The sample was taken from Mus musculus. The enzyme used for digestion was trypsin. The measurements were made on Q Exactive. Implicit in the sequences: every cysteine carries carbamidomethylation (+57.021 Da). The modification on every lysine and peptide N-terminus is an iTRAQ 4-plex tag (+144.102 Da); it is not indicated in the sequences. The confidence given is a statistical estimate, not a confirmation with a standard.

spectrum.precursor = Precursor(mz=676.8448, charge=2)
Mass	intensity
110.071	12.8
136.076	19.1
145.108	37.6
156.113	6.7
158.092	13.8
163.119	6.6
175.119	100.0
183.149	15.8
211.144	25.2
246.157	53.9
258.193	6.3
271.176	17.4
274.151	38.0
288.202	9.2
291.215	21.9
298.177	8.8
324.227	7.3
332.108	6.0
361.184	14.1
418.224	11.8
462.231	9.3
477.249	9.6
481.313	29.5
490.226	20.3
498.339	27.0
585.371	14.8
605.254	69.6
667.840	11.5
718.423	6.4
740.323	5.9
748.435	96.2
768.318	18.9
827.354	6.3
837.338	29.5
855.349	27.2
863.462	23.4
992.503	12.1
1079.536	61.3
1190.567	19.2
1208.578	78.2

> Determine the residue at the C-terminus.
Arginine, symbol R.

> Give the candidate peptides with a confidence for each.
  ESEDYSPLIR	high

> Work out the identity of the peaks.
- y1+, 175.119
- y2+, 288.202
- y4+, 498.339
- y5+, 585.371
- y6+, 748.435
- y7+, 863.462
- y8+, 992.503
- y9+, 1079.536
- b1+, 274.151
- b2+, 361.184
- b3+, 490.226
- b4+, 605.254
- b5+, 768.318
- b6+, 855.349
- y1-NH3+, 158.092
- y2-NH3+, 271.176
- y4-NH3+, 481.313
- b6-H2O+, 837.338
- a1+, 246.157
- a3+, 462.231
- a5+, 740.323
- a6+, 827.354
- prec-H2O++, 667.840
- int PL-CO, 183.149
- int PL, 211.144
- int SPL, 298.177
- int PLI, 324.227
- int SED, 332.108
- imm Y, 136.076
- whole tag, 145.108